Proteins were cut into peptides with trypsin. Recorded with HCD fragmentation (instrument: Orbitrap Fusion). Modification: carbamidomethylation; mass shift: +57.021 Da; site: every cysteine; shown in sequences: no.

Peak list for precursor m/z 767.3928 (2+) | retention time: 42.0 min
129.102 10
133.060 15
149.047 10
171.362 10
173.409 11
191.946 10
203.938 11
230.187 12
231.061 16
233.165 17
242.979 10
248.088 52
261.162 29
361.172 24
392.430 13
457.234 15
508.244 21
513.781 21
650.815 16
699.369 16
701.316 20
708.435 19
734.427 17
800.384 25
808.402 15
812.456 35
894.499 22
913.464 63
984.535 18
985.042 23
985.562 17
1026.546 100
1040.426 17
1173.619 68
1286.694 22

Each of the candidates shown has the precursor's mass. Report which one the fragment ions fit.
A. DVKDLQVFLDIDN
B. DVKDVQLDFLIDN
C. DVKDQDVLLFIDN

C, which is DVKDQDVLLFIDN. The matched b and y ions number 6 for A, 7 for B and 12 for C.

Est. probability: 99%
Fragment assignments: 133.060 y1; 231.061 y2-NH3; 233.165 LF-CO internal; 248.088 y2; 261.162 LF internal; 361.172 y3; 457.234 b8^2+; 508.244 y4; 513.781 b9^2+; 701.316 b6; 800.384 b7; 913.464 b8; 1026.546 b9; 1173.619 b10; 1286.694 b11